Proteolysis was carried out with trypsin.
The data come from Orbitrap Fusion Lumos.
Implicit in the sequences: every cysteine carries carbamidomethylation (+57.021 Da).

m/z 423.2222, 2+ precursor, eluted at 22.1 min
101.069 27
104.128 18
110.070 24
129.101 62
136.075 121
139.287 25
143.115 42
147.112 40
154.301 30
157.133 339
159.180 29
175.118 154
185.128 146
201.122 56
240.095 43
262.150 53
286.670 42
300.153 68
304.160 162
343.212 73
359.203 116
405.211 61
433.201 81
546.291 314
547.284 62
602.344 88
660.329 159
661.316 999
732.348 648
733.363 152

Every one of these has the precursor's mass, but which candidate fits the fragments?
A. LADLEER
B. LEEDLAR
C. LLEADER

A - LADLEER. The b and y ions that match come to 8 for A, 2 for B and 3 for C.

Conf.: almost certain
Fragment matches:
| m/z | ion |
|---|---|
| 157.133 | a2 |
| 175.118 | y1 |
| 185.128 | b2 |
| 300.153 | b3 |
| 304.160 | y2 |
| 433.201 | y3 |
| 546.291 | y4 |
| 661.316 | y5 |
| 732.348 | y6 |